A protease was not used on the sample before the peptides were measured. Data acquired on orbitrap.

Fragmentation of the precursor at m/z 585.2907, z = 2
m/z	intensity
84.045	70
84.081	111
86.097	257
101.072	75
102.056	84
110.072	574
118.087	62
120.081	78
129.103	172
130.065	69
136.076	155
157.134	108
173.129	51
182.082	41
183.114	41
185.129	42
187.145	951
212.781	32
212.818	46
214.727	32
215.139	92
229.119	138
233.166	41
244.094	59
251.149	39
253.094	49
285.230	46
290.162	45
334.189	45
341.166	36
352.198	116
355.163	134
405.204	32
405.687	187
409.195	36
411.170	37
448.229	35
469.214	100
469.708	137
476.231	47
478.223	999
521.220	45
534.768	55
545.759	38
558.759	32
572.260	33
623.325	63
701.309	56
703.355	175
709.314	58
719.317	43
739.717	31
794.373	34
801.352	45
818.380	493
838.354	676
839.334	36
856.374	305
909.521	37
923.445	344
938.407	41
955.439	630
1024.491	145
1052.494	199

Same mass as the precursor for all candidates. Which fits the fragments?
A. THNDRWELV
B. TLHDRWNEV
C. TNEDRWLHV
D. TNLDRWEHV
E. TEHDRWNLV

The answer is B.

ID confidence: 0.99
Matched peaks: immonium E-H2O 84.045, immonium L/I 86.097, immonium E 102.056, immonium H 110.072, y1 118.087, a2 187.145, b2 215.139, y2-H2O 229.119, int(NE) 244.094, int(LH) 251.149, int(HD) 253.094, b3-H2O 334.189, b3 352.198, b6++ 405.204, int(HDR) 409.195, y7-H2O++ 469.214, y7-NH3++ 469.708, y7++ 478.223, y8++ 534.768, int(DRWN) 572.260, b5 623.325, y5 703.355, y6-NH3 801.352, y6 818.380, b7 923.445, y7-NH3 938.407, y7 955.439, a8 1024.491, b8 1052.494